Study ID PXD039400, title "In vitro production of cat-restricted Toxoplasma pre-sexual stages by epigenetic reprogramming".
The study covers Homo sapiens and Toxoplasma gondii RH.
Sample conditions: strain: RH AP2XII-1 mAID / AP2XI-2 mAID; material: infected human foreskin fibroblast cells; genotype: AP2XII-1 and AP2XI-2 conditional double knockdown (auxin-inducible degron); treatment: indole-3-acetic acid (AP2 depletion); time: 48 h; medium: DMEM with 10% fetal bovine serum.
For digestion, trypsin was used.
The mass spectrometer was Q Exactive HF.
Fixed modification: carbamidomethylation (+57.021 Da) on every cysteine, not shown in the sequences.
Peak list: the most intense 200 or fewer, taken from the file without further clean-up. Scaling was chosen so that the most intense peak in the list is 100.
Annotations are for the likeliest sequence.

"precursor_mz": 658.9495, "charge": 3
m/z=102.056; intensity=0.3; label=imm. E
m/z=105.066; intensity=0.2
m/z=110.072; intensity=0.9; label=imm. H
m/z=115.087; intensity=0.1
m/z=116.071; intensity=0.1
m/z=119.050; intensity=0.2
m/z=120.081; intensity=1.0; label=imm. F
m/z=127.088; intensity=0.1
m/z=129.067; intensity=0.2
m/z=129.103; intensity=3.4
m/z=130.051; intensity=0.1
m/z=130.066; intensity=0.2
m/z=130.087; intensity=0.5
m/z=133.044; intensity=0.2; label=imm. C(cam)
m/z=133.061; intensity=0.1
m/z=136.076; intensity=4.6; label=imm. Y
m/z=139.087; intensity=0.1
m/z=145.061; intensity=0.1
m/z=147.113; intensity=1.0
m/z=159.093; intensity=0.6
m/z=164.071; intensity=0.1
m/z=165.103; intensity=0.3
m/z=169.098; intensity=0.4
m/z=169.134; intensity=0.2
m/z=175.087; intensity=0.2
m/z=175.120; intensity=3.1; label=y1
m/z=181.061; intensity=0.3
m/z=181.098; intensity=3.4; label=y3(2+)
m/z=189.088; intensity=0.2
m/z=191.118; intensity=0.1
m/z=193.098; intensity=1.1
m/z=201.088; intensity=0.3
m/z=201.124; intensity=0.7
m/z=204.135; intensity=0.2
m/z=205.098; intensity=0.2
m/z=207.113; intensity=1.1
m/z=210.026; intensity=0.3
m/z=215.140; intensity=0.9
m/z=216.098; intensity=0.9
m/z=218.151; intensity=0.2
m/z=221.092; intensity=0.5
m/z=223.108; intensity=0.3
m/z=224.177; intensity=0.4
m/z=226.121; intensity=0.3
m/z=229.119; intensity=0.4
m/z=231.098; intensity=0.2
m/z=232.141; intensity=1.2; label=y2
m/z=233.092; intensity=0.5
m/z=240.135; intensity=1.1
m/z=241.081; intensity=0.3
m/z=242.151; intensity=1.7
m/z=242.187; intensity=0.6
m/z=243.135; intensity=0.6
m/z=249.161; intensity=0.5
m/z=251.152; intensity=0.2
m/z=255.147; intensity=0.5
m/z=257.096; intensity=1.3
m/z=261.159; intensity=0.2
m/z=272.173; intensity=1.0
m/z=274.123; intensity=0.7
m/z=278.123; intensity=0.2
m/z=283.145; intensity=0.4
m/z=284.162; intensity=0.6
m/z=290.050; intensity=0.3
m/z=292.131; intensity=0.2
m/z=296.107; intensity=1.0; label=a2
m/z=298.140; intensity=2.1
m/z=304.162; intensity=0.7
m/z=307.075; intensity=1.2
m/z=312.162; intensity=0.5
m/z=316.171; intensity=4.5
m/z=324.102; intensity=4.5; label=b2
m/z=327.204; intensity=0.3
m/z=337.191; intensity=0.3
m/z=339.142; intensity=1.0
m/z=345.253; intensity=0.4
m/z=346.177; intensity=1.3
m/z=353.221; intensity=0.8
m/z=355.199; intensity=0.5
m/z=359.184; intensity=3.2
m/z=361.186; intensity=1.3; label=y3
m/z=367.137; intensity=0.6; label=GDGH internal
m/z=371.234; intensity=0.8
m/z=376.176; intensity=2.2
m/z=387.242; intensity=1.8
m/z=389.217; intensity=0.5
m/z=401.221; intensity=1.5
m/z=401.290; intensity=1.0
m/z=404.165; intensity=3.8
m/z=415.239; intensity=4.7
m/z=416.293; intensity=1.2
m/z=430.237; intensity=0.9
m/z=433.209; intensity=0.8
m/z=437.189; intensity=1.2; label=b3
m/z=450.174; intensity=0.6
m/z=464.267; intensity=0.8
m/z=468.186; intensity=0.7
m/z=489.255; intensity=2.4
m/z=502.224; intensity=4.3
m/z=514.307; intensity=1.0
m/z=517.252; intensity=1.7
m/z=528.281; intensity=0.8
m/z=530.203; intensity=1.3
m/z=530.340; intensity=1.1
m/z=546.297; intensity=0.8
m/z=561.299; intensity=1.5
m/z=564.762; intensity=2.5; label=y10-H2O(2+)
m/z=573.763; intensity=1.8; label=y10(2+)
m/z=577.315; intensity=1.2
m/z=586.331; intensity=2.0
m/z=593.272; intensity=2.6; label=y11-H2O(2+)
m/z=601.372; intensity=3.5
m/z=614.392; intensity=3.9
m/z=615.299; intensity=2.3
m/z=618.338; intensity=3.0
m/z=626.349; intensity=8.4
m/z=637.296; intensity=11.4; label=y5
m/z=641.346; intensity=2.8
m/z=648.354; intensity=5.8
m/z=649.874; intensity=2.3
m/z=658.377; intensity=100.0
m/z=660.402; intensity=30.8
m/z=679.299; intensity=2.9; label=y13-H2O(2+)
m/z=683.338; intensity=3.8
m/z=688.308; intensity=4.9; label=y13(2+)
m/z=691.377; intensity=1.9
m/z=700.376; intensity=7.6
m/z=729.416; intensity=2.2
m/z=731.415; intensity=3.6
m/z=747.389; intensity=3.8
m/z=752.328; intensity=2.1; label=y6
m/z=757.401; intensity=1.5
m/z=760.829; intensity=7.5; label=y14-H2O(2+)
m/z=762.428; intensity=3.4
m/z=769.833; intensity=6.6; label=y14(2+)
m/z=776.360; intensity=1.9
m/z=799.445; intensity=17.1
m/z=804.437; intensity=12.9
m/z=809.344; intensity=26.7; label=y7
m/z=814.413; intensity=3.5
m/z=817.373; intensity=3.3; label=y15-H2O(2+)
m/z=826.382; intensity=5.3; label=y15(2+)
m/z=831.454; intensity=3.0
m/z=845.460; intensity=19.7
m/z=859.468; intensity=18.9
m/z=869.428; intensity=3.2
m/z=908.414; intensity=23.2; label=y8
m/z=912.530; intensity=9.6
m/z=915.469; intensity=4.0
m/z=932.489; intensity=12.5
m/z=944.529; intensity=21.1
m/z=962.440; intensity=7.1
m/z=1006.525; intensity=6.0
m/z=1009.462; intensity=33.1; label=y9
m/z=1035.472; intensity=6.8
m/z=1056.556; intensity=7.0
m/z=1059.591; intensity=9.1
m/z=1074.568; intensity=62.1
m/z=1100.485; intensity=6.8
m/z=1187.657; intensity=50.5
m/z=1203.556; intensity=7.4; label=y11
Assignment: YCLYGDGHTVGDFEEGR
Chance of being right: 99%
PTMs: only the fixed ones; Molecular formula: C85H119N23O30S; Theoretical neutral mass: 1973.8214 Da; Error: +2.7 ppm; Matched intensity: 23%; Protein: glutamate-5-semialdehyde dehydrogenase (BN1205_017830, B9PHW6); Protein positions: 465-481; Organism: Toxoplasma gondii; Neutral mass: 1973.827 Da